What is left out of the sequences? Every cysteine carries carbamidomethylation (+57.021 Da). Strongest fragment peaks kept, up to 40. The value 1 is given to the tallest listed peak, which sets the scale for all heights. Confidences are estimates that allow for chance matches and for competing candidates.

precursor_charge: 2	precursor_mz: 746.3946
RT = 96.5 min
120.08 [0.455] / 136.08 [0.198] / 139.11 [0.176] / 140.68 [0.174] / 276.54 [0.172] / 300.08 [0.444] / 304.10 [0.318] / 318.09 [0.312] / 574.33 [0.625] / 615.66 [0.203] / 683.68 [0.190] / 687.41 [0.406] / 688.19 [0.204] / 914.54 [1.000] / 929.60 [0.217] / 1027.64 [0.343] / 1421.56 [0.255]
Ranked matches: {"DDSFLGK(+42.01)LGGTLAR": "good, 90%"}
Modifications: acetylation on K7
Calculated mass: 1490.7729 Da
Bond coverage: 4 of 13
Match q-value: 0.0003
Protein: Alpha-parvin (PARVA, Q9NVD7)
Order not fixed by the main ion series: D1-S3, F4-L5, G6-K7, G9-R14
Identified fragments:
120.08,imm(F)
300.08,b3-H2O
318.09,b3
574.33,y6
687.41,y7
914.54,y9

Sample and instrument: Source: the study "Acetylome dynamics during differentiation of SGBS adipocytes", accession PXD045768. Organism of origin: Homo sapiens. Sample details: strain: SGBS; material: differentiating adipocytes (cells); treatment: adipogenic differentiation; extract: acetyl-lysine immunoaffinity enriched peptides. The proteins underwent trypsin digestion. Recorded on Q Exactive HF.